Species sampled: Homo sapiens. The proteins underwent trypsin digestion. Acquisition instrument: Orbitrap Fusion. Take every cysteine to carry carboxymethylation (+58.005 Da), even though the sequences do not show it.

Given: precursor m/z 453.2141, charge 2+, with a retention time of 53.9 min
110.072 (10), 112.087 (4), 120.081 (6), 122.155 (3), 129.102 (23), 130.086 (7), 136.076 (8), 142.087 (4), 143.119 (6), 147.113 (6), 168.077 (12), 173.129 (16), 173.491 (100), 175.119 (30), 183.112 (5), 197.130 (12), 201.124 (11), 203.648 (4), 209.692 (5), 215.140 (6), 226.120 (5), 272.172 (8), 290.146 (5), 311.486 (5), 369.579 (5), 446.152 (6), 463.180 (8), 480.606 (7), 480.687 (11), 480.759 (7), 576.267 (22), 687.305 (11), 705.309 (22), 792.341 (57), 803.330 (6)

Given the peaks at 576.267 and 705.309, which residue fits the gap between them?
Gap of 129.042 observed, consistent with residue mass 129.043 for glutamate (E).

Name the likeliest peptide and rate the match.
LSEGDGAEK (99%)

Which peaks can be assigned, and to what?
147.11 (y1), 576.27 (y6), 705.31 (y7), 792.34 (y8), 201.12 (b2), 129.10 (y1-H2O), 130.09 (y1-NH3), 183.11 (b2-H2O), 173.13 (a2)

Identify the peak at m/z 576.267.
The peak at m/z 576.267 comes from y6, that is, the last 6 residues (GDGAEK), charge 1+.

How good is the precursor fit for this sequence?
We calculate m/z 453.2142, so the error is -0.2 ppm.

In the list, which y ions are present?
y1, y6, y7 and y8.